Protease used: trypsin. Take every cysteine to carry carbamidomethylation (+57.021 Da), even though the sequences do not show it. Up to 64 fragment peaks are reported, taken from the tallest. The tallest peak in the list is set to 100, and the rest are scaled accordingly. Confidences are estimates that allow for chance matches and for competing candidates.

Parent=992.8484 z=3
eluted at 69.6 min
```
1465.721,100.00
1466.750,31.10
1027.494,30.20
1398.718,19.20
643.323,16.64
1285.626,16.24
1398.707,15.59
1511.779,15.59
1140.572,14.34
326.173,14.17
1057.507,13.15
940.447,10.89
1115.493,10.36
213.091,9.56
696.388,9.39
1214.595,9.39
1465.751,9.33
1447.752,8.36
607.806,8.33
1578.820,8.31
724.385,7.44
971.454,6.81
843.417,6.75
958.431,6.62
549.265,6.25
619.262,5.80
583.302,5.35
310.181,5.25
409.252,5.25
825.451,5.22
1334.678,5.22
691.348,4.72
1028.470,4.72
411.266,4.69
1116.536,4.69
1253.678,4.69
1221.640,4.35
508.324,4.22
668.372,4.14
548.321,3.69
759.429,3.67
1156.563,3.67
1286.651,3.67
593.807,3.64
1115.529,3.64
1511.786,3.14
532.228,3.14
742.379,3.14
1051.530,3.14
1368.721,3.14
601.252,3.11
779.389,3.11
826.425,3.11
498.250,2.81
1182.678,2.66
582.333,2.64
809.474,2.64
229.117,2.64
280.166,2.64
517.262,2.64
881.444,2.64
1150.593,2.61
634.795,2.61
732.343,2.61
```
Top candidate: GLFHGAIM(+15.99)QSGVALLPDLISDTSEVVYK (confidence 99%)
Modifications: oxidation on M8; Formula: C134H214N32O42S; Error: -2.7 ppm; Share of listed intensity explained: 45%; Bonds covered: 16 of 27; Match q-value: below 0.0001; Residues the ladder does not order: G1-A6, Q9-G11, P16-D17, S23-V25, Y27-K28
Matched peaks: 310.181: y2+ | 326.173: internal LPD | 409.252: y3+ | 549.265: b11-H2O++ | 583.302: b6+ | 607.806: b12++ | 643.323: b13++ | 691.348: b14-NH3++ | 696.388: b7+ | 724.385: y6+ | 825.451: y7+ | 843.417: b8+ | 940.447: y8+ | 1027.494: y9+ | 1051.530: b11-CH4SO+ | 1115.529: b11+ | 1116.536: b11+ iso1 | 1140.572: y10+ | 1150.593: b12-CH4SO+ | 1214.595: b12+ | 1221.640: b13-CH4SO+ | 1253.678: y11+ | 1285.626: b13+ | 1398.718: b14+ | 1447.752: y13-H2O+ | 1465.751: y13+ | 1511.786: b15+ | 1578.820: y14+